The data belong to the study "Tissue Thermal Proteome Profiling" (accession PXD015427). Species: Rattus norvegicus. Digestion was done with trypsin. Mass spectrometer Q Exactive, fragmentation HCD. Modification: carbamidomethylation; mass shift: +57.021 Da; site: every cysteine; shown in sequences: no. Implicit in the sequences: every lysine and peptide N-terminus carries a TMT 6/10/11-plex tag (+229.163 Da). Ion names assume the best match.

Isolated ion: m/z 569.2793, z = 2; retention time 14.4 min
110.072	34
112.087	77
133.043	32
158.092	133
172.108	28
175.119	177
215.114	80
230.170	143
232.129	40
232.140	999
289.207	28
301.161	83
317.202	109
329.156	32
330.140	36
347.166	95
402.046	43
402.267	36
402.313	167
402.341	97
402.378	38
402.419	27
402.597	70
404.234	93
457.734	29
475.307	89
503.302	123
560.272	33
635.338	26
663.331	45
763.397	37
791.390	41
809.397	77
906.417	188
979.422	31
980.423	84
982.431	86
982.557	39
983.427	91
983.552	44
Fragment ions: 112.09 immonium R-NH3, 133.04 immonium C(cam), 158.09 y1-NH3, 175.12 y1, 215.11 y2-NH3, 230.17 whole tag, 232.14 y2, 289.21 a1, 317.20 b1, 329.16 y3-H2O, 330.14 y3-NH3, 347.17 y3, 404.23 b2, 475.31 a3, 503.30 b3, 560.27 p-H2O^2+, 635.34 a4, 663.33 b4, 763.40 a5, 791.39 b5, 906.42 b6
Candidates:
1. SSVCQN(+0.98)GR - 99%
Precursor mass error: -0.6 ppm
Matched intensity: 70%
Bond coverage: 7 of 7
From protein: Sortilin (Sort1, O54861)